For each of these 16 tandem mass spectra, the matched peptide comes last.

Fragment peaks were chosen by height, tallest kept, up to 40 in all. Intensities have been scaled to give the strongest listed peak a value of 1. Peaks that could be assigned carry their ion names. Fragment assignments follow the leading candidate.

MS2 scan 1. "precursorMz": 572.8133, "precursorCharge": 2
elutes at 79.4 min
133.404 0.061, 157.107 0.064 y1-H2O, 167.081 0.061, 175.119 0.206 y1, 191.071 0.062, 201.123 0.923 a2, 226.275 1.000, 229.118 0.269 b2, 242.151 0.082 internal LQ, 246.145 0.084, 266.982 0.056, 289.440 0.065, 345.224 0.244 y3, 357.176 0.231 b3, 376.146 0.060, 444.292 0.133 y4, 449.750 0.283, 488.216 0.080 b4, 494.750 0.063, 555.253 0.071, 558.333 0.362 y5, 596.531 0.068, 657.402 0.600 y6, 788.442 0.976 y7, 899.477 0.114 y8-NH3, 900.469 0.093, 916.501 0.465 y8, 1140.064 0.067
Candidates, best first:
* DLQMVNVGLR (confidence 0.99)
Bond coverage: 7 of 9

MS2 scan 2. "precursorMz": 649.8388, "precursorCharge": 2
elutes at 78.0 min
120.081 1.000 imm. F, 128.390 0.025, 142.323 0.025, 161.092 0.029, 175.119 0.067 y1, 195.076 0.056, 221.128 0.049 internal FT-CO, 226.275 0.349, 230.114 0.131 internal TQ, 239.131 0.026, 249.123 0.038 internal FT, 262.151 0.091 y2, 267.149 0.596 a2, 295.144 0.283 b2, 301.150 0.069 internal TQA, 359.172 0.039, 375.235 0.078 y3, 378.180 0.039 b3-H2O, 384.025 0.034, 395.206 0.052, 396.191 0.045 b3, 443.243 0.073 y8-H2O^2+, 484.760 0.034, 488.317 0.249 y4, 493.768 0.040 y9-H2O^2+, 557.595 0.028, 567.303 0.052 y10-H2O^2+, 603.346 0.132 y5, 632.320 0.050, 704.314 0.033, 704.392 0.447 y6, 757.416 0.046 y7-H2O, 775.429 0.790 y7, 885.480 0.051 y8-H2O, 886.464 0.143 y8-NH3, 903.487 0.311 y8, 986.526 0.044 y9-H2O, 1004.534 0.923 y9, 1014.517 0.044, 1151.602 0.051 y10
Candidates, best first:
* FFTQATDIISR (confidence 0.99)
Bond coverage: 10 of 10

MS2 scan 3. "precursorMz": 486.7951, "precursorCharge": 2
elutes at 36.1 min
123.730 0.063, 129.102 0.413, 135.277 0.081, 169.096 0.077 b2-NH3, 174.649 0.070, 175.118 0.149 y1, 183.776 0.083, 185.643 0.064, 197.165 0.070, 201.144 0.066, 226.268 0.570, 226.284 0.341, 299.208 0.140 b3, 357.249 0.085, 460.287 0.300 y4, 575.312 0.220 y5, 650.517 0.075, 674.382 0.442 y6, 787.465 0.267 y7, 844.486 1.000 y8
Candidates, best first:
* KGIVDTALR (confidence 0.99)
Bond coverage: 6 of 8

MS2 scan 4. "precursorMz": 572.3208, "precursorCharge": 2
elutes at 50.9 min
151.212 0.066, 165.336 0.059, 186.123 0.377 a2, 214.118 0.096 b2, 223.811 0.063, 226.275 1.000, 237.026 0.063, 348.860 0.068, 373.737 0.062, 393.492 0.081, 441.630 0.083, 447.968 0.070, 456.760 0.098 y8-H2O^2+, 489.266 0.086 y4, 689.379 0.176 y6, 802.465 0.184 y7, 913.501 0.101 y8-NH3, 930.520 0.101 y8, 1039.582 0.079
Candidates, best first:
* NVQLTVDQVK (confidence 0.90)
Bond coverage: 4 of 9

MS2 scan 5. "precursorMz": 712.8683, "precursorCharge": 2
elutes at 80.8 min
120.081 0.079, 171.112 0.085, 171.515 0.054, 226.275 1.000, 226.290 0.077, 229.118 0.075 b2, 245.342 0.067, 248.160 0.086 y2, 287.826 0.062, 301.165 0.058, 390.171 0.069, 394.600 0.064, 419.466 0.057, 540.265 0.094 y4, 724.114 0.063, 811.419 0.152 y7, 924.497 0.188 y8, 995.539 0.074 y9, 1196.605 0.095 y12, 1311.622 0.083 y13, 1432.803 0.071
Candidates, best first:
* LDGSGALSALYETK (confidence 0.99)
Bond coverage: 7 of 13

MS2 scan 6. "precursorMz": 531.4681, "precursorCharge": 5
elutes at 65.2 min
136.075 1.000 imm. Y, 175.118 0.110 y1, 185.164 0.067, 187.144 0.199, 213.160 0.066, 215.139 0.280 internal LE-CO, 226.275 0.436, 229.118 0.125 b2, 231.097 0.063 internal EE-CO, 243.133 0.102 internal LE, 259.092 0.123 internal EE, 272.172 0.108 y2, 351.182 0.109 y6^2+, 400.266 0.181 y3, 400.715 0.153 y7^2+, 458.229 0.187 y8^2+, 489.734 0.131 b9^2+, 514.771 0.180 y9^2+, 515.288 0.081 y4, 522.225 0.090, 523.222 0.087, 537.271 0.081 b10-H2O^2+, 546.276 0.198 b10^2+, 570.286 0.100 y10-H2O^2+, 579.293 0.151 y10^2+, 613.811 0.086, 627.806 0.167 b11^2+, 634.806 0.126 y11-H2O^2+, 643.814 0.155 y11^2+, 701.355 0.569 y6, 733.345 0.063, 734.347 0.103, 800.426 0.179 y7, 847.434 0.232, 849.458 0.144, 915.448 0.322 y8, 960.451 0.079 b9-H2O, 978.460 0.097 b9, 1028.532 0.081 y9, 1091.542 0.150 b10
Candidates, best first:
* IDKHPNADSLYLEEIDVGEDKPR (confidence 0.99)
Bond coverage: 14 of 22

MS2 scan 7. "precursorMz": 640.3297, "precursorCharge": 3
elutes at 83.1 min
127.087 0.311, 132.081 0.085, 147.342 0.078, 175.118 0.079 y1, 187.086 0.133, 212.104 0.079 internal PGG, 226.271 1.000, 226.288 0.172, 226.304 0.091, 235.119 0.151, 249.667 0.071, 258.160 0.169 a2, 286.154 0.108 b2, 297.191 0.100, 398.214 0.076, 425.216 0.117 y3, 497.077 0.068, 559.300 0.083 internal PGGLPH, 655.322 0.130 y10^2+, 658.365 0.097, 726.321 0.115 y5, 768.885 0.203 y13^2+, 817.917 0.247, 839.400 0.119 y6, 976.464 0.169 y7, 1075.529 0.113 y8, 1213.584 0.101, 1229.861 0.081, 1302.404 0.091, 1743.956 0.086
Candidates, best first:
* VWPGGLPHVHIWDYSR (confidence 0.99)
Bond coverage: 9 of 15

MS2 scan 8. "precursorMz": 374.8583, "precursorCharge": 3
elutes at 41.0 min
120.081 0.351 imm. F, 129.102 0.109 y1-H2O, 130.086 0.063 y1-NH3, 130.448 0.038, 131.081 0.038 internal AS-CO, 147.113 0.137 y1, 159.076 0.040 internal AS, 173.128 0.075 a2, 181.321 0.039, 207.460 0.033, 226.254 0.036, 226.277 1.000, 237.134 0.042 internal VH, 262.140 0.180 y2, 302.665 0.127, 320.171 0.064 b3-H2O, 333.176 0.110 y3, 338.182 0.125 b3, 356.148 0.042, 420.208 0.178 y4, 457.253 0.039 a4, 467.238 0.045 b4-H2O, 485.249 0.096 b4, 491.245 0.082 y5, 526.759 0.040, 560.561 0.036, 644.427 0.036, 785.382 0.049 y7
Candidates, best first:
* TVHFFASADK (confidence 0.99)
Bond coverage: 7 of 9

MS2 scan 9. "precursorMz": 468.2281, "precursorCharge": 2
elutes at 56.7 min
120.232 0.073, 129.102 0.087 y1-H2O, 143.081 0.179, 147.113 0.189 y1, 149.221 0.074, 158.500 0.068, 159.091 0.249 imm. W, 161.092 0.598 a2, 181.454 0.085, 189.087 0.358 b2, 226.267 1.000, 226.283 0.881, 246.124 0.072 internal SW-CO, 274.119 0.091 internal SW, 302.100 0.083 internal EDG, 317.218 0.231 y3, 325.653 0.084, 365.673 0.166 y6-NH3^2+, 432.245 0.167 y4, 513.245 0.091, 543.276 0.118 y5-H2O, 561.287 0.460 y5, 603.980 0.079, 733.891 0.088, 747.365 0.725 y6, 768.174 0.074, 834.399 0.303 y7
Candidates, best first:
* TSWEDGLK (confidence 0.99)
Bond coverage: 6 of 7

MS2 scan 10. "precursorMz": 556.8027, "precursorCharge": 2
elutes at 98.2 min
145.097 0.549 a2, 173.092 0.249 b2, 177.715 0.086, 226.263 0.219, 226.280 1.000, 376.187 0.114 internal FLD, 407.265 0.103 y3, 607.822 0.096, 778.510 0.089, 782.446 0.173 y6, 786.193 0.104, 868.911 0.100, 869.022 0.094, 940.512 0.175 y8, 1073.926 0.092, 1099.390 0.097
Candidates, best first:
* TASAFLDFLK (confidence 0.90)
Bond coverage: 3 of 9

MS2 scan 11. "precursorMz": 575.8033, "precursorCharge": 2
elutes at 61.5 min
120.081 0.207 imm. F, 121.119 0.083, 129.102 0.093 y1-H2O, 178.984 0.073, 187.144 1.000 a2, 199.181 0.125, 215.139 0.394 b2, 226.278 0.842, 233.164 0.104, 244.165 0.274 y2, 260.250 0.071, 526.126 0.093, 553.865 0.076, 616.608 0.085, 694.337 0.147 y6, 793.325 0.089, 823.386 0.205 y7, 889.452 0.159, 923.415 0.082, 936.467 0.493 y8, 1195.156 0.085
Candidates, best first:
* TIIESDTFPK (confidence 0.90)
Bond coverage: 4 of 9

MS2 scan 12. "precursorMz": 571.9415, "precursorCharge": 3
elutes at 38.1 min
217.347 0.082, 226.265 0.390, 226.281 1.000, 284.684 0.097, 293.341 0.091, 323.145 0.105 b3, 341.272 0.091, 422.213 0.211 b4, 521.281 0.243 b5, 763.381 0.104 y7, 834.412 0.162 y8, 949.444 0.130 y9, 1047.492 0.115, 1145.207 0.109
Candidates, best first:
* NHAVVM[Oxidation]PDADVDSTVK (confidence 0.90)
Bond coverage: 6 of 15

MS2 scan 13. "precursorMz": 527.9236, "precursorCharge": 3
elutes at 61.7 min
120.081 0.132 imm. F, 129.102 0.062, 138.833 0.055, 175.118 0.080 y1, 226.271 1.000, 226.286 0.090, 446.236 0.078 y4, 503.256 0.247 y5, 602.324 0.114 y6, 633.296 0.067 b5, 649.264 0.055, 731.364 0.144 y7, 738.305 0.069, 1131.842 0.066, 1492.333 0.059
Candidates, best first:
* ELKDM[Oxidation]FAEVGGVDR (confidence 0.90)
Bond coverage: 6 of 13

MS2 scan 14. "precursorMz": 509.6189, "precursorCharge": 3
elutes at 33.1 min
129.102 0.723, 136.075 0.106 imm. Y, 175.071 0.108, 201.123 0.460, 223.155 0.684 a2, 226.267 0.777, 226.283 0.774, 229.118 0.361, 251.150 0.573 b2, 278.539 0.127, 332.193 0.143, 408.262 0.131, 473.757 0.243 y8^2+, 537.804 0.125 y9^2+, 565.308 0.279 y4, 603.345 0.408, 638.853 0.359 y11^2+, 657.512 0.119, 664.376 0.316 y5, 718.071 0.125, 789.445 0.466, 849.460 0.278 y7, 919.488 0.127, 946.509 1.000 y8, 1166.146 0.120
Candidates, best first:
* HLTTKPGQVYNLR (confidence 0.99)
Bond coverage: 6 of 12

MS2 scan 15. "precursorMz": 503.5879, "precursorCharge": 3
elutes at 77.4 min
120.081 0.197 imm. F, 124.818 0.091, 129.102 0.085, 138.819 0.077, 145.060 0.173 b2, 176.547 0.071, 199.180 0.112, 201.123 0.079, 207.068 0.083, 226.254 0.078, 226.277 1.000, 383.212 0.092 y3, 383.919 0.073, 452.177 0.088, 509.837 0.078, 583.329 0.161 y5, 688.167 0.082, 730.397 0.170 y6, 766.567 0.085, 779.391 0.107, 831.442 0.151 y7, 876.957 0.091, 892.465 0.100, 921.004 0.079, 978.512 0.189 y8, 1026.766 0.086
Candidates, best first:
* SGADTVFTFSLAHR (confidence 0.90)
Bond coverage: 6 of 13

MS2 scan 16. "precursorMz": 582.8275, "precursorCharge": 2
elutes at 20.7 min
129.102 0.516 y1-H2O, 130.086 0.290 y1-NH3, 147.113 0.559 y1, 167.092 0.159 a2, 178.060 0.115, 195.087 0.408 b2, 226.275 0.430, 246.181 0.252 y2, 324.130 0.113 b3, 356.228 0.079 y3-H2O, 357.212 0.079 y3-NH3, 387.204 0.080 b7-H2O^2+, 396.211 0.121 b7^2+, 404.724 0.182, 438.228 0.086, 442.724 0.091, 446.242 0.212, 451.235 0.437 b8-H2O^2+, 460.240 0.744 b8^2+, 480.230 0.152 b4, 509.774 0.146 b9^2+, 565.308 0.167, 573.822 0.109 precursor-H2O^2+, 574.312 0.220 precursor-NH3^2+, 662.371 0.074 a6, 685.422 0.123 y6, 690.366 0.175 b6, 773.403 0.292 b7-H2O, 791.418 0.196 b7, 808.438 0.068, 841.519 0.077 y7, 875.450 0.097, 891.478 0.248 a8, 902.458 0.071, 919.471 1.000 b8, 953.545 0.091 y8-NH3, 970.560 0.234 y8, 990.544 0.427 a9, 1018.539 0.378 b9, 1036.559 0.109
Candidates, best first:
* GHERPLTQVK (confidence 0.99)
Bond coverage: 7 of 9

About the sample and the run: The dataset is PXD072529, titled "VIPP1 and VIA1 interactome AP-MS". The study covers Synechocystis sp. PCC 6803 and Chlamydomonas reinhardtii. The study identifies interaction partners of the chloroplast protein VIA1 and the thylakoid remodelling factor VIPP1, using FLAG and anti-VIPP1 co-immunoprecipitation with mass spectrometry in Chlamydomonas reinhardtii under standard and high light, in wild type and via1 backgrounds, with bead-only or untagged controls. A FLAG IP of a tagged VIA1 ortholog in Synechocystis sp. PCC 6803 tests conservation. Recorded for this sample: extract: co-immunoprecipitation eluate, in-gel trypsin digest. Digestion enzyme: trypsin. For these spectra the fragmentation method was HCD.